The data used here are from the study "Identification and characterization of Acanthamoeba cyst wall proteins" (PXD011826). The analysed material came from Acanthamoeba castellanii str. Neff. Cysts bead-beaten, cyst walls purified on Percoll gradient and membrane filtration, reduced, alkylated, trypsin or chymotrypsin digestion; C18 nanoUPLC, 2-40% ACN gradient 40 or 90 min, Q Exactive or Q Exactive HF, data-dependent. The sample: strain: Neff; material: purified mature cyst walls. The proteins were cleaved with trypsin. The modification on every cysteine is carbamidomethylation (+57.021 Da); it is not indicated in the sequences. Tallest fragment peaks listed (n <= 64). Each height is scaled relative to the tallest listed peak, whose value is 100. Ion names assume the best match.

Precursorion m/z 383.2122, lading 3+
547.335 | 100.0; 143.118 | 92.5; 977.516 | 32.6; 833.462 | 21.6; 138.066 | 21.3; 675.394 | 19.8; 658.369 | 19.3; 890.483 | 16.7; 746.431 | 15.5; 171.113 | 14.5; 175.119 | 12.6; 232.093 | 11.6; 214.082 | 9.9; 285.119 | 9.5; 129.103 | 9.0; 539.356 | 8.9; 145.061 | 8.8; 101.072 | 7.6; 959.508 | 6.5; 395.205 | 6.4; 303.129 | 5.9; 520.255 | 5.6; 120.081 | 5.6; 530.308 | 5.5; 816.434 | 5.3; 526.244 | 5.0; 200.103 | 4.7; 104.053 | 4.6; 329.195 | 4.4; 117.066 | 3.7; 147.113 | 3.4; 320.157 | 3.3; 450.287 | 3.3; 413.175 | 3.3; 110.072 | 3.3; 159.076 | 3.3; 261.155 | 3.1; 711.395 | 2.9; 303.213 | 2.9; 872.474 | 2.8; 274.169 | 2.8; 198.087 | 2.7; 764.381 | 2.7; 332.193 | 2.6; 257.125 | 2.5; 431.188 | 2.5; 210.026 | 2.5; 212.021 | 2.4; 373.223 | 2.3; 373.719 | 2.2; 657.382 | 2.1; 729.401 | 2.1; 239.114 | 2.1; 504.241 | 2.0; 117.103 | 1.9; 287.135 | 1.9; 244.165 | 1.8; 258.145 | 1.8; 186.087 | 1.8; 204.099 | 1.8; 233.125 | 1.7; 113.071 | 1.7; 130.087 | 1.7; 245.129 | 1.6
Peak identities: 101.072 = imm Q | 117.066 = internal SG-CO | 120.081 = imm F | 143.118 = a2 | 145.061 = internal SG | 159.076 = internal SA | 171.113 = b2 | 175.119 = y1 | 200.103 = internal AQ | 214.082 = internal SGS-H2O | 232.093 = internal SGS | 245.129 = internal PF | 258.145 = b3 | 274.169 = y4^2 | 287.135 = internal SAQ | 303.129 = internal SGSA | 303.213 = y2 | 373.223 = internal PFK | 373.719 = y6^2 | 450.287 = y3 | 530.308 = y4-NH3 | 547.335 = y4 | 658.369 = y5-NH3 | 675.394 = y5 | 729.401 = y6-NH3 | 746.431 = y6 | 816.434 = y7-NH3 | 833.462 = y7 | 872.474 = y8-H2O | 890.483 = y8 | 959.508 = y9-H2O | 977.516 = y9
Peptide: GISGSAQPFKR (prob. 99%)
Mods: none; Matched intensity: 77%; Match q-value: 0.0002; Protein match: Ribosomal protein S15, putative (ACA1_174430, L8HHU3); Protein's organism: Acanthamoeba castellanii
Probably mixed in: HTGVMVGMGQK, charge 3, m/z 382.19; its peaks: 147.113 = y1 | 239.114 = b2 | 332.193 = y3 | 395.205 = b4 | 520.255 = y5 | 526.244 = b5